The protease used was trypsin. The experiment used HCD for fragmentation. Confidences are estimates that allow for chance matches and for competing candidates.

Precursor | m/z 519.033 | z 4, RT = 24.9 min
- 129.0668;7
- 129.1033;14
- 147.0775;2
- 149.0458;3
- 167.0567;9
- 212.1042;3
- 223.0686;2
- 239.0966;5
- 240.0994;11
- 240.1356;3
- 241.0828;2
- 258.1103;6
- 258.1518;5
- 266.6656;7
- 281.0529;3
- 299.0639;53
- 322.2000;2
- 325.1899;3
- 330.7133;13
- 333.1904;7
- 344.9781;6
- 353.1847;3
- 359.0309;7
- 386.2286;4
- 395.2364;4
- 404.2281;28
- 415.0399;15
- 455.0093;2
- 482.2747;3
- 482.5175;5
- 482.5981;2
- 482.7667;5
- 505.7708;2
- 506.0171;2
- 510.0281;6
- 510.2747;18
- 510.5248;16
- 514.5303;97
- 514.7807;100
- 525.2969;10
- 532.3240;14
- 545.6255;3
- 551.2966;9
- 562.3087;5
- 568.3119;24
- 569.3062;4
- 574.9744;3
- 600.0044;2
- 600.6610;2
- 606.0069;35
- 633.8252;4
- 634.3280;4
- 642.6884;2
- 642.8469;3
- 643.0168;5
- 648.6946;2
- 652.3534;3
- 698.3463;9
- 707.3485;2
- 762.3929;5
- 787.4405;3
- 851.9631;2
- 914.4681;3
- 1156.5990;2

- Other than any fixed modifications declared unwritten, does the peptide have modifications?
  No.

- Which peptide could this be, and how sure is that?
  EQIEKERLEEEKKATGR
Reliability: high, 99%

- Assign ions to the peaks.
  - y(3), 333.1904
- y(4), 404.2281
- y(5), 532.3240
- y(5)(2+), 266.6656
- y(6)(2+), 330.7133
- y(7)(2+), 395.2364
- y(12)(3+), 482.5981
- y(13)(2+), 787.4405
- y(13)(3+), 525.2969
- y(14)(2+), 851.9631
- y(14)(3+), 568.3119
- y(15)(3+), 606.0069
- y(16)(3+), 648.6946
- b(2), 258.1103
- b(11)(2+), 707.3485
- y(5)-17(2+), 258.1518
- y(6)-17(2+), 322.2000
- y(7)-18(2+), 386.2286
- b(2)-18, 240.0994
- b(2)-17, 241.0828
- b(3)-18, 353.1847
- b(9)-18(2+), 569.3062
- b(10)-18(2+), 633.8252
- b(11)-18(2+), 698.3463
- b(12)-18(2+), 762.3929
- precursor-18(4+), 514.5303
- precursor-17(4+), 514.7807
- b(10)-18(2+) isotope, 634.3280

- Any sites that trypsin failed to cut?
  n = 4; after K5, R7, K12 and K13.

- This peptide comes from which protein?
  Cilia- and flagella-associated protein 45 (CFAP45, Q9UL16), residues 455 to 471.

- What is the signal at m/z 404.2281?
  m/z 404.2281: y(4), the last 4 residues (ATGR), charge 1+.

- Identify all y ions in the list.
  y3, y4, y5, y6, y7, y12, y13, y14, y15 and y16.